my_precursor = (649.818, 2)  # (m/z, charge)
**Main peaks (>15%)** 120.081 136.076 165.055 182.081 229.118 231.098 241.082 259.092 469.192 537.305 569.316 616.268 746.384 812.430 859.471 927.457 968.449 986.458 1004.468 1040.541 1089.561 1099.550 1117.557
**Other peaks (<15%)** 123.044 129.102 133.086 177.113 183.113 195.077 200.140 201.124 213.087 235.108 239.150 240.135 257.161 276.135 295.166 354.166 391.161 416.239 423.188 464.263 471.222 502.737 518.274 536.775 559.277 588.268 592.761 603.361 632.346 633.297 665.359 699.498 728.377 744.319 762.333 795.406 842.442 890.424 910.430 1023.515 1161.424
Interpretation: EELDFQKNIY
Confidence: 99%
Elemental formula: C59H87N13O20
Explained intensity: 69%
Cleavages seen: 8 of 9
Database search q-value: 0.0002
Protein: Prelamin-A/C (LMNA, P02545)
Residues: 202-211
Species: Homo sapiens
Residues whose order the peaks leave open: none
Peaks accounted for: 986.458 (b8-H2O); 1004.468 (b8); 182.081 (y1); 259.092 (b2); 136.076 (immonium Y); 1117.557 (b9); 231.098 (a2); 1099.550 (b9-H2O); 241.082 (b2-H2O); 812.430 (y6); 469.192 (b4-H2O); 927.457 (y7); 1089.561 (a9); 537.305 (y4); 229.118 (int LD); 616.268 (b5-H2O); 120.081 (immonium F); 1040.541 (y8); 354.166 (b3-H2O); 890.424 (b7); 295.166 (y2); 910.430 (y7-NH3); 665.359 (y5); 257.161 (int QK); 1023.515 (y8-NH3); 518.274 (int FQKN); 276.135 (int FQ); 795.406 (y6-NH3); 762.333 (b6); 502.737 (b8²⁺); 391.161 (int DFQ); 201.124 (int LD-CO); 744.319 (b6-H2O); 559.277 (b9²⁺)

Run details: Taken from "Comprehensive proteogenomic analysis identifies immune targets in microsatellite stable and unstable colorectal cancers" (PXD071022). Organism(s): Homo sapiens. Sample conditions: material: primary tumor tissue (colon); clinical group: colorectal signet ring cell carcinoma; extract: HLA class I peptides (W6/32 immunoprecipitation). Which protease was used? None; the peptides were measured undigested. MS used: Orbitrap Ascend.